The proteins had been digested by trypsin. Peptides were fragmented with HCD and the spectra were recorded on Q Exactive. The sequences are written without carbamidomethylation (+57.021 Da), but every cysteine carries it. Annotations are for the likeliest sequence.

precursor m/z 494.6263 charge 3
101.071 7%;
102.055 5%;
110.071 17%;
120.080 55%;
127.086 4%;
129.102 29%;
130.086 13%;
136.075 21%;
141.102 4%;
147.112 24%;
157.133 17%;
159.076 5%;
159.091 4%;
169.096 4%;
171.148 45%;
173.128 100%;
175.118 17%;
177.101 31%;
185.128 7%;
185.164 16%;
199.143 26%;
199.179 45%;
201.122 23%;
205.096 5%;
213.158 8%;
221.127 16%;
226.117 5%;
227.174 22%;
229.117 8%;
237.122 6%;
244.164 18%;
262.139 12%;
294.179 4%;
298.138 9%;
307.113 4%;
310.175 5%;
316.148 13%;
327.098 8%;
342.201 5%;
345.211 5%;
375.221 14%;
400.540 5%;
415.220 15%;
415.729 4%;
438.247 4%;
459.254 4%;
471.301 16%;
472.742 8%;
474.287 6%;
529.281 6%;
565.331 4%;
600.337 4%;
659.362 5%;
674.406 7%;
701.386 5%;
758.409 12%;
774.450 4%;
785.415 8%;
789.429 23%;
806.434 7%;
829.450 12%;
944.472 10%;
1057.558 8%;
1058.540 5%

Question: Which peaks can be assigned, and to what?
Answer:
immonium E: 102.055
a2: 171.148
y1: 175.118
b2: 199.143
int EPA: 298.138
int LLD: 342.201
y4: 471.301
y9^2+: 472.742
y10^2+: 529.281
y5: 600.337
y6: 701.386
y7: 758.409
y8: 829.450
y9: 944.472
y10: 1057.558

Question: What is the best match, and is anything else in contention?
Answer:
* VVILLDAGTEPAKR (prob. 99%)

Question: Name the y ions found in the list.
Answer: y1, y4, y5, y6, y7, y8, y9 and y10.